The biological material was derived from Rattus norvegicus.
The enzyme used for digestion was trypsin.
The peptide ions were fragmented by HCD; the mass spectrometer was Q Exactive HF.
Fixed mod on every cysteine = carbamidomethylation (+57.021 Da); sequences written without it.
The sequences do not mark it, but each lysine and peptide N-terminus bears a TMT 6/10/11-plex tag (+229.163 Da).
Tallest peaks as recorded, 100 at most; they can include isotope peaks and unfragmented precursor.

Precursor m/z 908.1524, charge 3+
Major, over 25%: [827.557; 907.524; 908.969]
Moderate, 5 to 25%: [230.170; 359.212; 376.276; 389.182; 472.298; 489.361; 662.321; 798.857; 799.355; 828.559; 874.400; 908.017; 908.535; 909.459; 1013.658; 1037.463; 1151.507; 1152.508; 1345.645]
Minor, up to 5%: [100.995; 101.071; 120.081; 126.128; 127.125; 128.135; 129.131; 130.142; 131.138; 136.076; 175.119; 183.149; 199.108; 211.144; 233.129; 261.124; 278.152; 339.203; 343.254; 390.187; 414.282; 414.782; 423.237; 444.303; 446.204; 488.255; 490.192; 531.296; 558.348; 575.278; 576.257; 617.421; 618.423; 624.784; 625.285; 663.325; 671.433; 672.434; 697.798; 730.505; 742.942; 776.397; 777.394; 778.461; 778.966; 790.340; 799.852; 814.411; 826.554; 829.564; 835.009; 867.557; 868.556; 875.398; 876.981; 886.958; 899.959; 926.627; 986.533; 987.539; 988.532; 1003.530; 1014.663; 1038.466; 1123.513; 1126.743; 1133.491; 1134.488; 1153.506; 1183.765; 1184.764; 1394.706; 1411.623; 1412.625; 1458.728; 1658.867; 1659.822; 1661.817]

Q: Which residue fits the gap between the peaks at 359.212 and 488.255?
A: The observed gap, 129.043, agrees with the residue mass of glutamate (E), 129.043.

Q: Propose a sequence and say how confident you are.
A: EESSPDYNPYQGISVPLQLK
ID confidence: 0.99

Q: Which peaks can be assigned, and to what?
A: [(827.557, "y5+"), (1151.507, "b8+"), (828.559, "y5+ M+1"), (1152.508, "b8+ M+1"), (389.182, "int PYQ"), (1013.658, "y7+"), (376.276, "y1+"), (874.400, "b6+"), (359.212, "b1+"), (1037.463, "b7+"), (662.321, "b4+"), (230.170, "whole tag"), (489.361, "y2+"), (130.142, "reporter"), (127.125, "reporter"), (128.135, "reporter"), (617.421, "y3+"), (131.138, "reporter"), (126.128, "reporter"), (233.129, "int PY-CO"), (129.131, "reporter"), (136.076, "imm(Y)"), (1183.765, "y9+"), (1014.663, "y7+ M+1"), (414.282, "y5++"), (446.204, "int PYQG"), (926.627, "y6+"), (183.149, "int PL-CO"), (261.124, "int PY"), (829.564, "y5+ M+2"), (1038.466, "b7+ M+1"), (1153.506, "b8+ M+2"), (875.398, "b6+ M+1"), (339.203, "int PLQ"), (211.144, "int PL"), (1184.764, "y9+ M+1"), (1134.488, "b8-NH3+"), (1411.623, "b10+"), (390.187, "int PYQ M+1"), (490.192, "int PDYN"), (663.325, "b4+ M+1"), (1412.625, "b10+ M+1"), (730.505, "y4+"), (101.071, "imm(Q)"), (1123.513, "a8+"), (414.782, "y5++ M+1"), (488.255, "b2+"), (618.423, "y3+ M+1"), (1126.743, "y8+"), (1133.491, "b8-H2O+")]
Likely also present: ELPTAFDYVEFTR (2+, m/z 908.97): y1+ 175.119, y3+ 423.237, b2+ 472.298, y6+ 814.411, b7+ 1003.530, y11+ 1345.645, b10+ 1394.706, y12+ 1458.728